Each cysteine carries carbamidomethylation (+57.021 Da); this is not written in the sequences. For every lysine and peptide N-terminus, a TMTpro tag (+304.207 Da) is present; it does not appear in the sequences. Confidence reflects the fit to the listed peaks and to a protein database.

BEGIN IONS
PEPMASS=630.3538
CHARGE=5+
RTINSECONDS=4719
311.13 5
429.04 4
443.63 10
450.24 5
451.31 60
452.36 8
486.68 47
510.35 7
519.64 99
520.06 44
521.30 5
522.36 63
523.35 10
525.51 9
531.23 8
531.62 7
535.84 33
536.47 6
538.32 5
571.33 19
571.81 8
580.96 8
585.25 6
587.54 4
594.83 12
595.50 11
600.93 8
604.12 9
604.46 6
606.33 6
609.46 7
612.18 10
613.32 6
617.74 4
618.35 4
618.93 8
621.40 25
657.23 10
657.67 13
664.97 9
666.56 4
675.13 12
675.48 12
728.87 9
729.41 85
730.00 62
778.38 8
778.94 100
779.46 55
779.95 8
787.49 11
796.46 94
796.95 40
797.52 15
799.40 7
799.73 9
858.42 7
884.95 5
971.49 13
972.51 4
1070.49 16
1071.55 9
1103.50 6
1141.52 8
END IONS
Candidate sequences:
  RVEPALTEGAEVPDLDGSTTALVAK (90%)
Share of listed intensity explained: 40%; Cleavages seen: 9 of 24; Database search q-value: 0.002; From protein: Glucose-6-phosphate isomerase (pgi, A0A291Q622); Organism: Streptomyces formicae
Identified fragments:
m/z 451.31: y1
m/z 452.36: y1 iso1
m/z 522.36: y2
m/z 523.35: y2 iso1
m/z 536.47: b7++
m/z 600.93: b8++
m/z 604.46: y3-NH3
m/z 621.40: y3
m/z 664.97: b10++
m/z 729.41: b11++
m/z 778.94: b12++
m/z 787.49: y5-H2O or y13-H2O++
m/z 796.46: y13++
m/z 884.95: b14++

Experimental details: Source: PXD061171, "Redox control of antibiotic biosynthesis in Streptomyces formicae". Taxon: Streptomyces formicae. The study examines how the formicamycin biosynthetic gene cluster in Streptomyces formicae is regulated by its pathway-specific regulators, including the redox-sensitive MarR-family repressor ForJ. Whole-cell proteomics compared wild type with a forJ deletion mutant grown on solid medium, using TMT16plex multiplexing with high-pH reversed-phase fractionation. The sample: material: whole-cell biomass; medium: SFM agar; time: 5 days growth. Peptides were produced with trypsin as the protease. Instrument used: Orbitrap Eclipse. Fragmentation used: CID. Fragment tolerance: 0.5 m/z.